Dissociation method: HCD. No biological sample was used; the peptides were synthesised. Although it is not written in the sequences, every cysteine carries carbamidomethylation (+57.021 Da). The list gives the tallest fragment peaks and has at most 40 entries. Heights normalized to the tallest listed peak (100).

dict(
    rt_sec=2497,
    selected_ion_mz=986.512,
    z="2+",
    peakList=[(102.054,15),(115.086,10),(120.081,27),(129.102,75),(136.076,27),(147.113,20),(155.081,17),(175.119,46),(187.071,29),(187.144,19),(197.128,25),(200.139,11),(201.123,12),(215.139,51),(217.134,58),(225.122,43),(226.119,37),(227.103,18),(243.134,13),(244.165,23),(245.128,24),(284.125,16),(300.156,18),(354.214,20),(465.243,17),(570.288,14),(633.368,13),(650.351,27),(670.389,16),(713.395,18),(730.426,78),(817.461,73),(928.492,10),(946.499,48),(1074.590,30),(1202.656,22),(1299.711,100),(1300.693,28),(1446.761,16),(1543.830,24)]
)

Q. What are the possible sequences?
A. ELGEPFPGAKESPPTFLR (confidence 0.99)

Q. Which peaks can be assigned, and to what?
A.
ion	m/z
y12	1299.711
y6	730.426
y7	817.461
internal-PF-CO	217.134
a2	215.139
y8	946.499
y1	175.119
b2-H2O	225.122
internal-PGA	226.119
y9	1074.590
internal-GE	187.071
imm(F)	120.081
y12++	650.351
y14	1543.830
internal-PF	245.128
y11	1202.656
internal-PGAK	354.214
b3	300.156
internal-EP	227.103
y6-NH3	713.395
internal-PG	155.081
y13	1446.761
internal-GEP	284.125
a1	102.054
internal-PGAKES	570.288
y5	633.368
b2	243.134
internal-AK	200.139
y8-H2O	928.492